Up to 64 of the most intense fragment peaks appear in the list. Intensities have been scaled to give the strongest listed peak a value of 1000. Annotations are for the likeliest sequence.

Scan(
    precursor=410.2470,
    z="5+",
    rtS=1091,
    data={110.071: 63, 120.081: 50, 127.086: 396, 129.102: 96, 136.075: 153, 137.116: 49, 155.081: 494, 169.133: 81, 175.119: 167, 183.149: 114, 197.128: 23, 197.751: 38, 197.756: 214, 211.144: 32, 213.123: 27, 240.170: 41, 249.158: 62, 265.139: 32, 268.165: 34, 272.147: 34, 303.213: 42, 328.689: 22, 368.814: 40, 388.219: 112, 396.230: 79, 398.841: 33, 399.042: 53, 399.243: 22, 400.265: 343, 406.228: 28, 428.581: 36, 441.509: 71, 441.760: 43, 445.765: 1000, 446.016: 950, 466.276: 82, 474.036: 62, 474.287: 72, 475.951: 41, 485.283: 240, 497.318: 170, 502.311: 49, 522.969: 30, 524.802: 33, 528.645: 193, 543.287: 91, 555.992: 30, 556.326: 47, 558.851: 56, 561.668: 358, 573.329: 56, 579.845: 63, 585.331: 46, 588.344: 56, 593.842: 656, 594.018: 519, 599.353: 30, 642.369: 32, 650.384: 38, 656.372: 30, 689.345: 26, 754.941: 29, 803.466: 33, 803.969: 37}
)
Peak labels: 127.09 -> a2, 155.08 -> b2, 175.12 -> y1, 240.17 -> a3, 268.17 -> b3, 303.21 -> y2, 398.84 -> y19^5+, 399.04 -> y19^5+ M+1, 399.24 -> y19^5+ M+2, 400.27 -> y3, 466.28 -> b14^3+, 485.28 -> b15^3+, 497.32 -> y4, 524.80 -> y10^2+, 528.65 -> y15^3+, 561.67 -> y16^3+, 573.33 -> y11^2+, 594.02 -> y17^3+
Assignment: GPLPVKRGPPPRSGGPPPKR - firm
Calculated monoisotopic mass: 2046.1963 Da
Precursor error: +1.1 ppm
Species: Homo sapiens
Order not shown by the fragments: K6-P9, P11-G14

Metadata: The biological source of the sample is Homo sapiens. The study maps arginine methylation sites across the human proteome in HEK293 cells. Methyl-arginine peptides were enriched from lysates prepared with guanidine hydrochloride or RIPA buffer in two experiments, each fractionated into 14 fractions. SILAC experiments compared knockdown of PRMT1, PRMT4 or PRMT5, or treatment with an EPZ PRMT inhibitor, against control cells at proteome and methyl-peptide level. The digest was prepared with trypsin. Spectra were acquired by HCD fragmentation.